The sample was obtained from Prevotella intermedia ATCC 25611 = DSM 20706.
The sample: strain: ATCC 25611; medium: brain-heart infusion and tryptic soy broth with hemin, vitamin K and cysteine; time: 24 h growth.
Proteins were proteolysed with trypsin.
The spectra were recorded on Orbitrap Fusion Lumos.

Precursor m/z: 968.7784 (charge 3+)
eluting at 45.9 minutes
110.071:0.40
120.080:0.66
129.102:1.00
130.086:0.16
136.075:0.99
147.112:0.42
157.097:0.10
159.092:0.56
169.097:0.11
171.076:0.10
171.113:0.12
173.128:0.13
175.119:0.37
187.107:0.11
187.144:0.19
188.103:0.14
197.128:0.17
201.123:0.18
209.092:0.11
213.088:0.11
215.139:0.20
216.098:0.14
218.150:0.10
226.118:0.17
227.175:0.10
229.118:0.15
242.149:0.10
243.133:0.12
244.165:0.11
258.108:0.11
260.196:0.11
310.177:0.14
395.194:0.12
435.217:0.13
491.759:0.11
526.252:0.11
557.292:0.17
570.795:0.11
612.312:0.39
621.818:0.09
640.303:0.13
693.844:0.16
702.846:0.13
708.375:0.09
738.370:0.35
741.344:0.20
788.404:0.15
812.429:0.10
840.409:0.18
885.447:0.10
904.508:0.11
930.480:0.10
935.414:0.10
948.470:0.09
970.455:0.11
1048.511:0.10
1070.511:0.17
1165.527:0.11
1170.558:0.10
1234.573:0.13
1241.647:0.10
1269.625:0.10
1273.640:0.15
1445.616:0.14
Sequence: NTPVKDISVDGFWMDETEVTNSEYK
Probability: 90%
Modifications: none | Precursor error: -1.3 ppm | Share of listed intensity explained: 45% | Bond coverage: 10 of 24 | Observed mass: 2903.313 Da | Residues the ladder does not order: N1-T2, P3-F12, M14-E16, T17-E18, S22-E23
Assignments: 129.102 y1-H2O, 136.075 immonium Y, 120.080 immonium F, 159.092 immonium W, 147.112 y1, 741.344 y6, 840.409 y7, 1070.511 y9, 130.086 y1-NH3, 1273.640 b12, 216.098 b2, 188.103 a2, 310.177 y2, 1445.616 y12, 640.303 y5, 395.194 b4-NH3, 526.252 y4